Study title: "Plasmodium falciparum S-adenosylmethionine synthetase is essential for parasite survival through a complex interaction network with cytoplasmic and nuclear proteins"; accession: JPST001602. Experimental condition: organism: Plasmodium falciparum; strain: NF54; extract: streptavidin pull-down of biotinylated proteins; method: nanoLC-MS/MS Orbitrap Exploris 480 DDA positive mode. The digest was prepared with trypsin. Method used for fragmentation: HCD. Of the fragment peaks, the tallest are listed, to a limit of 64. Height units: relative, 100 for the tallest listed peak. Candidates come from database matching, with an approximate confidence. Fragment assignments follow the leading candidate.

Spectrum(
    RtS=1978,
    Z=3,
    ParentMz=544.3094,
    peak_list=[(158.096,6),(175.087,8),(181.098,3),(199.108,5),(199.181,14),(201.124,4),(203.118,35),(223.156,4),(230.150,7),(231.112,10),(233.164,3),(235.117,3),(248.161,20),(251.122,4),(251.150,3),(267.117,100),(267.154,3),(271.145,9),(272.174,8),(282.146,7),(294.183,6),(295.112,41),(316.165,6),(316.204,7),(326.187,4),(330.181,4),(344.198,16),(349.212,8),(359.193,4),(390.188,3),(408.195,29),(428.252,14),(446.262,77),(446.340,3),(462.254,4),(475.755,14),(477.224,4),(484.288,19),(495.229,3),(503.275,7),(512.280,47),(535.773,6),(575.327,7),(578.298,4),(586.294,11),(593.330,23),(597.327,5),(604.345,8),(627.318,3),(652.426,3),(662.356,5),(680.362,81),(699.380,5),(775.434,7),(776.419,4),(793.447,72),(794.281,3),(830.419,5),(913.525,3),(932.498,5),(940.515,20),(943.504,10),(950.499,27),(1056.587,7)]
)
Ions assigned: 272.17 [y2 +PR] | 586.29 [y5 +GQE] | 699.38 [y6 +L] | 830.42 [y7 +M] | 943.50 [y8 +L] | 1056.59 [y9 +I] | 597.33 [y10^2 +H] | 575.33 [b5] | 199.18 [a2]
Ranked matches: {"LINPHILMLGQEPR": "90%"}
Mods: none; Mass error: +2.4 ppm; Backbone bonds with an ion: 7 of 13; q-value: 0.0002; Neutral mass: 1629.906 Da
Likely co-fragmented peptide: M[Oxidation]FLSFPTTK, 2+, precursor 544.28. Ions: 248.16 [y2] | 295.11 [b2] | 408.20 [b3] | 446.26 [y4] | 495.23 [b4] | 593.33 [y5] | 680.36 [y6] | 793.45 [y7] | 940.52 [y8]